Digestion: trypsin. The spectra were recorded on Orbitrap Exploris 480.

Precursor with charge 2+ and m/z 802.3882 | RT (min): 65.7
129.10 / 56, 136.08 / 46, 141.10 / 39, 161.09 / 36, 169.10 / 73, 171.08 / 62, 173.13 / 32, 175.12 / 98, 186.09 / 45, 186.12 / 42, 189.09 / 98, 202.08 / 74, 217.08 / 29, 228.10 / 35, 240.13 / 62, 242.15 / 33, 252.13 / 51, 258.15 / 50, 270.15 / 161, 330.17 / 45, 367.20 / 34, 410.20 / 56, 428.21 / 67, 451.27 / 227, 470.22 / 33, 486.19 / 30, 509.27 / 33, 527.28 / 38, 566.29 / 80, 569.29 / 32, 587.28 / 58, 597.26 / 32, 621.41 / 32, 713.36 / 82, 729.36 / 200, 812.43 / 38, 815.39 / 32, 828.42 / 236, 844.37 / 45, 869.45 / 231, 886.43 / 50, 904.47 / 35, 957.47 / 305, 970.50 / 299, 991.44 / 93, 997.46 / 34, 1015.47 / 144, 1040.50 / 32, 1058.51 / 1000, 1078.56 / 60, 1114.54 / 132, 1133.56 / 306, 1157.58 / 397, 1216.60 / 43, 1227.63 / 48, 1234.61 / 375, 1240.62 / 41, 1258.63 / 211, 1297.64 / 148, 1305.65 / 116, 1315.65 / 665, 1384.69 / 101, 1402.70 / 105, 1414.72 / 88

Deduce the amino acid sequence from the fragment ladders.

The uncharged mass of the precursor at m/z 802.3882 (2+) is 1602.762 Da.

y series, read from the C-terminus, starting from water plus a proton (19.018):
y1 175.12: +156.10 = R
y3 451.27: +276.15 = a gap that may be L/I + Y (this step gives no order)
y4 566.29: +115.02 = D
y5 713.36: +147.07 = F
y6 812.43: +99.07 = V
y7 869.45: +57.02 = G
y8 970.50: +101.05 = T
y9 1133.56: +163.06 = Y
y10 1234.61: +101.05 = T
y11 1305.65: +71.04 = A
y12 1402.70: +97.05 = P
From the final y ion to the whole peptide (MH+): 201.07 = a gap that may be N + S (this step gives no order)

That gives [201.07 Da]PATYTGVFD[276.15 Da]R; these steps do not settle the rest.

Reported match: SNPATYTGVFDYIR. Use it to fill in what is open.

201.07: SN, 201.075 by calculation
276.15: YI, 276.147 by calculation
Its calculated mass is 1602.768 Da, and the precursor gives 1602.762.

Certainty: 99%
Matched peaks:
ion	m/z
imm(Y)	136.08
y1	175.12
b2	202.08
TGV-H2O internal	240.13
PAT-H2O internal	252.13
TGV internal	258.15
PAT internal	270.15
y3	451.27
y4	566.29
y5	713.36
y6	812.43
y7	869.45
y8	970.50
y9	1133.56
y10-H2O	1216.60
y10	1234.61
y11	1305.65
y12-H2O	1384.69
y12	1402.70